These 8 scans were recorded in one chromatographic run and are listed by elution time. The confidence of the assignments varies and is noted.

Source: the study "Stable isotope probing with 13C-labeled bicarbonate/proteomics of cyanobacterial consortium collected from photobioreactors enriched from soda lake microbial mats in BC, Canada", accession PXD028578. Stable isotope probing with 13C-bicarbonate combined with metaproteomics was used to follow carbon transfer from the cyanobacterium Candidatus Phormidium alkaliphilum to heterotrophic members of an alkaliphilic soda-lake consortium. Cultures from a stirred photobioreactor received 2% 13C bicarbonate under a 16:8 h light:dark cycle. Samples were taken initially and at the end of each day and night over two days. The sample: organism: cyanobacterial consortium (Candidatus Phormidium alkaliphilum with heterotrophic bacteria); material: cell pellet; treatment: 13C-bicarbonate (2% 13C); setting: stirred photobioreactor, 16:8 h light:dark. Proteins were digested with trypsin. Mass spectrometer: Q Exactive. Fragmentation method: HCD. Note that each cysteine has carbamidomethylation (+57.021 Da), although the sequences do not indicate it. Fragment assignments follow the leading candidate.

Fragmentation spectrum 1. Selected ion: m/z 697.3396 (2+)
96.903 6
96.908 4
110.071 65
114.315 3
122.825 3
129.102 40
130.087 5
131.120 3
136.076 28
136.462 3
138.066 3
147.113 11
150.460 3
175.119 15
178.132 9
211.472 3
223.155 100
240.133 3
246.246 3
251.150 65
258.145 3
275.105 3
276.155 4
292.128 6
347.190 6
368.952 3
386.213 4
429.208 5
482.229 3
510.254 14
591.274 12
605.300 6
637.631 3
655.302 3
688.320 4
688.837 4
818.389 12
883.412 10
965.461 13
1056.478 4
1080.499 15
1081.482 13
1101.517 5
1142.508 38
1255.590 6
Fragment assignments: {"110.07": "Imm-H", "129.10": "y1-H2O", "130.09": "y1-NH3", "136.08": "Imm-Y", "147.11": "y1", "223.16": "a2", "251.15": "b2", "258.15": "y2-H2O", "276.16": "y2", "347.19": "y3", "510.25": "y4", "655.30": "b6", "688.32": "precursor-NH3 2+", "883.41": "b8", "1142.51": "y10", "1255.59": "y11"}
Proposed peptide: HISSTEIDYAEK picked at isotope +1
Certainty: 99%
Alternative assignments: n/a
Chemical formula: C60H93N15O23
Neutral mass: 1392.665 Da (M+1 peak)
Residues whose order the peaks leave open: S3-E6, I7-D8

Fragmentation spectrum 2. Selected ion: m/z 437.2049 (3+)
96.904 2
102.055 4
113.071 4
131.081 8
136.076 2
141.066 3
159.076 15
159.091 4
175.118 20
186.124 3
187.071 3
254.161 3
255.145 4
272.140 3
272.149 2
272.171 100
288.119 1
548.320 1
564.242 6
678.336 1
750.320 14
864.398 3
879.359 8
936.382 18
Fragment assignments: {"102.06": "Imm-E", "131.08": "a2", "136.08": "Imm-Y", "141.07": "b2-H2O", "159.08": "b2", "159.09": "Imm-W", "175.12": "y1", "187.07": "int. GE", "254.16": "y2-H2O", "255.15": "y2-NH3", "272.17": "y2", "288.12": "b3", "564.24": "int. YERD"}
Proposed peptide: TGEWYERDPR picked at isotope +1
Certainty: 99%
Alternative assignments: n/a
Chemical formula: C57H81N17O19
Neutral mass: 1308.593 Da (M+1 peak)
Residues whose order the peaks leave open: T1-G2, W4-D8

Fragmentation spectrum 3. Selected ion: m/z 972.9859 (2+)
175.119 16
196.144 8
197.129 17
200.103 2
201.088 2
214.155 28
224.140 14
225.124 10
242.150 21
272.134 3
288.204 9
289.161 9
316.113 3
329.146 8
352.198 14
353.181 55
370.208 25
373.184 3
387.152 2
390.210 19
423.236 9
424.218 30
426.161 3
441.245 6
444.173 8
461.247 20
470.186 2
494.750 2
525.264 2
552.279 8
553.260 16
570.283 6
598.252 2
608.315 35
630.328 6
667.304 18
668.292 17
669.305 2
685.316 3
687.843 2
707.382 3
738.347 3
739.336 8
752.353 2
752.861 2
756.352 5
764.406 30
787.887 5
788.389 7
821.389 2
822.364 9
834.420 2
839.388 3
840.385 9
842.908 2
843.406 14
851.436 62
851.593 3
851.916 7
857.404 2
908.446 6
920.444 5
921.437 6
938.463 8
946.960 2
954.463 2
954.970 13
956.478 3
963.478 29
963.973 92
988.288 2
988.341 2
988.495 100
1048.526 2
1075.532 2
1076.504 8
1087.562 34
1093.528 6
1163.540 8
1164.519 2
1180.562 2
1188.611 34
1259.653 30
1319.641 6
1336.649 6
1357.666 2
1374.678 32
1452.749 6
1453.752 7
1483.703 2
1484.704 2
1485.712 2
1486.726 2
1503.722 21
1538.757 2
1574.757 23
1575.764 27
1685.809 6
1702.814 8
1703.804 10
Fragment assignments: {"175.12": "y1", "200.10": "int. QA", "201.09": "int. AE", "214.16": "a2", "224.14": "b2-H2O", "225.12": "b2-NH3", "242.15": "b2", "272.13": "y2-NH3", "289.16": "y2", "316.11": "int. AED", "329.15": "int. QAE", "352.20": "b3-H2O", "353.18": "b3-NH3", "370.21": "b3", "373.18": "y3-NH3", "387.15": "int. AEDA", "390.21": "y3", "423.24": "b4-H2O", "424.22": "b4-NH3", "441.25": "b4", "444.17": "int. QAED", "461.25": "y4", "494.75": "y9 2+", "552.28": "b5-H2O", "553.26": "b5-NH3", "570.28": "b5", "608.32": "y5", "630.33": "y12 2+", "667.30": "b6-H2O", "668.29": "b6-NH3", "685.32": "b6", "687.84": "y13 2+", "707.38": "y6", "738.35": "b7-H2O", "756.35": "b7", "764.41": "y7", "787.89": "y15 2+", "788.39": "y15 2+ isotope", "834.42": "y8-NH3", "839.39": "b8-H2O", "840.39": "b8-H2O isotope", "842.91": "y16-H2O 2+", "843.41": "y16-NH3 2+", "851.44": "y8", "851.92": "y16 2+", "857.40": "b8", "908.45": "y17 2+", "938.46": "b9-H2O", "956.48": "b9", "963.48": "precursor-H2O 2+", "963.97": "precursor-NH3 2+", "988.50": "y9", "1076.50": "b10-NH3", "1087.56": "y10", "1093.53": "b10", "1163.54": "b11-NH3", "1180.56": "b11", "1188.61": "y11", "1259.65": "y12", "1336.65": "b13", "1374.68": "y13", "1483.70": "b14", "1484.70": "b14 isotope", "1485.71": "y14-H2O", "1486.73": "y14-H2O isotope", "1503.72": "y14", "1574.76": "y15", "1575.76": "y15 isotope", "1702.81": "y16", "1703.80": "y16 isotope"}
Proposed peptide: QLQAEDATVHSGVFATNR picked at isotope +1
Certainty: 99%
Alternative assignments: n/a
Chemical formula: C82H130N26O29
Neutral mass: 1943.957 Da (M+1 peak)
Residues whose order the peaks leave open: none

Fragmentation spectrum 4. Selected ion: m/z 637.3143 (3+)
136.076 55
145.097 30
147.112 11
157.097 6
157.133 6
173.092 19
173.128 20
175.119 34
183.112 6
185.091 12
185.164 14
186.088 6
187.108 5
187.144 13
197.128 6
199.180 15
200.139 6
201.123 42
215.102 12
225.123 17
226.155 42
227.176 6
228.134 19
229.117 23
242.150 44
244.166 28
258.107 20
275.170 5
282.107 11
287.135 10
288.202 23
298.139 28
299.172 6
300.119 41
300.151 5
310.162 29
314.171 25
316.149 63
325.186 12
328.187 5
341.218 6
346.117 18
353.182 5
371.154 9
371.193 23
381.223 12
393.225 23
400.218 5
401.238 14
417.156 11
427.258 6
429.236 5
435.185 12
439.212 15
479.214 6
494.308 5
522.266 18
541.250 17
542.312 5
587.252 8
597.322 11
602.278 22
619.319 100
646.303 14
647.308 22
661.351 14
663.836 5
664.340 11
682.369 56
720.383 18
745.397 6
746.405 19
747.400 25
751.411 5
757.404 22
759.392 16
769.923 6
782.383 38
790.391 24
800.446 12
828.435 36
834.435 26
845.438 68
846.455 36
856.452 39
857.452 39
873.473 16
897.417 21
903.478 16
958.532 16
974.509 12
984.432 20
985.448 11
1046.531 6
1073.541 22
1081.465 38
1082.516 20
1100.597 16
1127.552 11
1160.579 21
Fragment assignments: {"136.08": "Imm-Y", "175.12": "y1", "282.11": "int. PSD-H2O", "300.12": "int. PSD", "310.16": "y5 2+", "346.12": "int. CGQ", "371.15": "int. APSD", "393.23": "y3", "417.16": "int. CGQA", "522.27": "y4", "541.25": "y9 2+", "619.32": "y5", "757.40": "b7", "782.38": "y6", "800.45": "a8", "828.44": "b8", "897.42": "y7", "984.43": "y8", "1127.55": "b11"}
Proposed peptide: KIGICGQAPSDYPEFAR picked at isotope +1
Certainty: 99%
Alternative assignments: n/a
Chemical formula: C84H129N23O26S
Neutral mass: 1908.921 Da (M+1 peak)
Residues whose order the peaks leave open: K1-Q7, F15-A16

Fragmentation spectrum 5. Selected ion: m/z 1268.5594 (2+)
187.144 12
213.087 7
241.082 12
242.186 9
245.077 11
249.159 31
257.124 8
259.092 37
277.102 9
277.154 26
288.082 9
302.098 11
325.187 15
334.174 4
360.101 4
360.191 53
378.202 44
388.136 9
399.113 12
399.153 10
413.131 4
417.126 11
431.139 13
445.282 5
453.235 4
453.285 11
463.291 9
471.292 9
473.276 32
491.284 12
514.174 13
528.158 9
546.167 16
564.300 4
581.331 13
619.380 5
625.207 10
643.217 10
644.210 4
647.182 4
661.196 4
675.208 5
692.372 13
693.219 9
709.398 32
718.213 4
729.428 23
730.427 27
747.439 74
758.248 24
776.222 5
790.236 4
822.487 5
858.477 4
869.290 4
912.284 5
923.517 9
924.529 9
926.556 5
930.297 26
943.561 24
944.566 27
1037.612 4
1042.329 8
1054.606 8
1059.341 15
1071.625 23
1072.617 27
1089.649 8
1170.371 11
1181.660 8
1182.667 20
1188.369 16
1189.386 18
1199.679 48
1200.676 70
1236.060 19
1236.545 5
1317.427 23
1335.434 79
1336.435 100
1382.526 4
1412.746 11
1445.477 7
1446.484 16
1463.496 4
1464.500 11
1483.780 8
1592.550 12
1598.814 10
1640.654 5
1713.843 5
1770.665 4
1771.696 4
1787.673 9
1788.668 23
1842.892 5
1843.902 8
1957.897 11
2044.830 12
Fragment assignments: {"213.09": "int. PD", "242.19": "int. IK", "245.08": "int. DE", "249.16": "a2", "259.09": "y2-H2O", "277.10": "y2", "277.15": "b2", "288.08": "int. DGD", "302.10": "int. DAD", "325.19": "int. QPV", "360.10": "int. DDE", "360.19": "b3-H2O", "378.20": "b3", "388.14": "y3-H2O", "399.15": "int. PDAD", "417.13": "int. DADD", "431.14": "int. ADDE", "453.29": "int. KQPV", "463.29": "a4", "471.29": "int. TIKQ", "473.28": "b4-H2O", "491.28": "b4", "619.38": "b5", "643.22": "int. PDADDE", "675.21": "y6-H2O", "693.22": "y6", "729.43": "b6-H2O", "730.43": "b6-NH3", "747.44": "b6", "943.56": "b8", "944.57": "b8 isotope", "1054.61": "b9-H2O", "1072.62": "b9", "1182.67": "b10-H2O", "1200.68": "b10", "1317.43": "y12-H2O", "1335.43": "y12", "1336.44": "y12 isotope", "1412.75": "b12", "1445.48": "y13-H2O", "1446.48": "y13-NH3", "1463.50": "y13", "1464.50": "y13 isotope", "1483.78": "b13", "1592.55": "y14", "1598.81": "b14", "1713.84": "b15", "1770.67": "y16-H2O", "1788.67": "y16", "1842.89": "b16", "1843.90": "b16 isotope", "1957.90": "b17", "2044.83": "y18"}
Proposed peptide: YLTIKQPVQ(deam)QPDADDEDGDEEE picked at isotope +1
Certainty: 80%
Alternative assignments: YLTIKQPVQQ(deam)PDADDEDGDEEE picked at isotope +1, probability 10%
Neutral mass: 2535.104 Da (M+1 peak)

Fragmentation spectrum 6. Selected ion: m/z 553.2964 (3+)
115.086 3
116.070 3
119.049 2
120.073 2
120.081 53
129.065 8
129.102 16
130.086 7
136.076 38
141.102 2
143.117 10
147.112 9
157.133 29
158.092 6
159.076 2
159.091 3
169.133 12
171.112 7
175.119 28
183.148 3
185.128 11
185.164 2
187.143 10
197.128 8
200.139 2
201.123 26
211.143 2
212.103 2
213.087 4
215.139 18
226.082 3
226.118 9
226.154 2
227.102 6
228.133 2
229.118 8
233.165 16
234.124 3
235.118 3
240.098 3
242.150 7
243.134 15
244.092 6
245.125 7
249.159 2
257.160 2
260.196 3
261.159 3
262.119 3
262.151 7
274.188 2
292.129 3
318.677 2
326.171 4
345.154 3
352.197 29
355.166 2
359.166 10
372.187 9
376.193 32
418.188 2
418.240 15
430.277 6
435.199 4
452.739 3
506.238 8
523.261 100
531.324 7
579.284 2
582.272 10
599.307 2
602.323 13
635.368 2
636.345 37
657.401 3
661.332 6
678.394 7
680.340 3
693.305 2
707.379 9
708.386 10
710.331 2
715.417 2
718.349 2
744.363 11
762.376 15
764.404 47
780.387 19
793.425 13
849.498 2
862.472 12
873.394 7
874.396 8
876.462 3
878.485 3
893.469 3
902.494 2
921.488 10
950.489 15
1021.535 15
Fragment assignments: {"120.08": "Imm-F", "129.07": "int. GA", "143.12": "int. LG-CO", "157.13": "int. AL-CO", "158.09": "y1-NH3", "171.11": "int. LG", "175.12": "y1", "185.13": "int. AL", "187.14": "a2", "197.13": "b2-H2O", "215.14": "b2", "227.10": "int. PE", "233.17": "int. LF-CO", "234.12": "int. FN-CO", "235.12": "int. HP", "242.15": "int. LGA", "245.13": "y2-NH3", "261.16": "int. LF", "262.12": "int. FN", "262.15": "y2", "318.68": "y5 2+", "352.20": "b3", "359.17": "y3-NH3", "376.19": "y3", "506.24": "y4-NH3", "523.26": "y4", "599.31": "int. PETTLG", "636.35": "y5", "661.33": "b6-H2O", "707.38": "y6", "708.39": "y6 isotope", "762.38": "b7-H2O", "764.40": "y7", "780.39": "b7", "893.47": "b8", "950.49": "b9", "1021.54": "b10"}
Proposed peptide: TLHPETTLGALFNSR picked at isotope +1
Certainty: 99%
Alternative assignments: n/a
Chemical formula: C73H117N21O23
Neutral mass: 1656.867 Da (M+1 peak)
Residues whose order the peaks leave open: T1-L2, P4-T7

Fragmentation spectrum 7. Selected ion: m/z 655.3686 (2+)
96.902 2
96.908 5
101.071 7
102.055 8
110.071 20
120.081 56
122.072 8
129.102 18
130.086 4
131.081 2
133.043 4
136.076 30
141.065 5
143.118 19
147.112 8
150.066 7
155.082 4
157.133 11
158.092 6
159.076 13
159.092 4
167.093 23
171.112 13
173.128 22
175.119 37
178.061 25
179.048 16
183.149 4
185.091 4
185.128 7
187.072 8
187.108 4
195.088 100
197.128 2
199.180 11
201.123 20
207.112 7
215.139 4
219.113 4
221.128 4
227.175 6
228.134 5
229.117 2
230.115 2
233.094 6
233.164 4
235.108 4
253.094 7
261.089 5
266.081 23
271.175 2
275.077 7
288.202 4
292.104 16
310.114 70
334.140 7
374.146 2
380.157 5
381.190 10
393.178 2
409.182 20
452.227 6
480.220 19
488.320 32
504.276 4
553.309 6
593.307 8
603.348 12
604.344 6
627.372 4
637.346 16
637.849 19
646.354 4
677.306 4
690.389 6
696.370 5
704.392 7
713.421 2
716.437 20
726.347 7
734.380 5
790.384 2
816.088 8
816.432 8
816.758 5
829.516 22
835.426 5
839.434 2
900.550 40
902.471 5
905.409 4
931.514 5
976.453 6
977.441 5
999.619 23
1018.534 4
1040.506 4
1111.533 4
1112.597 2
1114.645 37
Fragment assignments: {"110.07": "Imm-H", "143.12": "int. VA-CO", "157.13": "int. AI-CO", "158.09": "y1-NH3", "167.09": "a2", "171.11": "int. VA", "173.13": "int. SL-CO", "175.12": "y1", "185.13": "int. AI", "195.09": "b2", "199.18": "int. IL-CO", "201.12": "int. SL", "227.18": "int. IL", "229.12": "int. LD", "253.09": "int. HD", "271.18": "y2-NH3", "288.20": "y2", "292.10": "b3-H2O", "310.11": "b3", "381.19": "a4", "409.18": "b4", "452.23": "a5", "480.22": "b5", "488.32": "y4", "593.31": "b6", "603.35": "y5", "646.35": "precursor-NH3 2+", "716.44": "y6", "829.52": "y7", "900.55": "y8", "999.62": "y9", "1114.65": "y10"}
Proposed peptide: GHDVAILDSLIR picked at isotope +1
Certainty: 99%
Alternative assignments: n/a
Chemical formula: C57H97N17O18
Neutral mass: 1308.723 Da (M+1 peak)
Residues whose order the peaks leave open: G1-H2, S9-L10

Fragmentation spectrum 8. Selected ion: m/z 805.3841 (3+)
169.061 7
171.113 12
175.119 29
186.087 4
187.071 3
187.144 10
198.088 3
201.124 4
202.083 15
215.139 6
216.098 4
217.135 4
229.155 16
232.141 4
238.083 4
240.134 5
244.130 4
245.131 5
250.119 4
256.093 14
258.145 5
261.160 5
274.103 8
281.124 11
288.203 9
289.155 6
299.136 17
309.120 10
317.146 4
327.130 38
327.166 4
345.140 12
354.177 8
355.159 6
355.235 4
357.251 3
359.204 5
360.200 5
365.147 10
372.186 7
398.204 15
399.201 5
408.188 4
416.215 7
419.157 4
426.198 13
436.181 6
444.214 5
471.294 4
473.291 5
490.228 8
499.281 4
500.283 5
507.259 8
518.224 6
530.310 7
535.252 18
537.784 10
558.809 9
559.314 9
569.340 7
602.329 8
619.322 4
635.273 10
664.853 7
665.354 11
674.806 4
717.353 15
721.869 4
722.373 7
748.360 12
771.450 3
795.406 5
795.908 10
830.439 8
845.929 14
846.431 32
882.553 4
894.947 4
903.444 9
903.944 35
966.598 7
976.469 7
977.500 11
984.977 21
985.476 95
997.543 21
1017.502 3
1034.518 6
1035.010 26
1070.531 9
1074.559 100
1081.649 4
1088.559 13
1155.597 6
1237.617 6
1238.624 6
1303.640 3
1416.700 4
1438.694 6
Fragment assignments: {"169.06": "b2-H2O", "175.12": "y1", "187.07": "b2", "198.09": "int. GSA-H2O", "216.10": "int. GSA", "240.13": "int. SAV-H2O", "256.09": "b3-H2O", "258.15": "int. SAV", "274.10": "b3", "317.15": "a4", "327.13": "b4-H2O", "345.14": "b4", "372.19": "int. LGSN", "416.22": "a5", "426.20": "b5-H2O", "444.21": "b5", "558.81": "y10 2+", "559.31": "y10 2+ isotope", "635.27": "y6", "664.85": "y12 2+", "665.35": "y12 2+ isotope", "721.87": "y13 2+", "722.37": "y13 2+ isotope", "748.36": "y7", "795.41": "y14 2+", "795.91": "y14 2+ isotope", "845.93": "y15 2+", "846.43": "y15 2+ isotope", "903.44": "y16 2+", "903.94": "y16 2+ isotope", "976.47": "y17-NH3 2+", "984.98": "y17 2+", "985.48": "y17 2+ isotope", "1034.52": "y18 2+"}
Proposed peptide: EGSAVYDTFNPDRIVLGSNSDR picked at isotope +2
Certainty: 85%
Alternative assignments: EGSAVYDTFN(deam)PDRIVLGSNSDR picked at isotope +1, probability 10%
Chemical formula: C102H158N30O38
Neutral mass: 2413.130 Da (M+2 peak)
Residues whose order the peaks leave open: E1-G2, P11-D12, R13-V15, G17-D21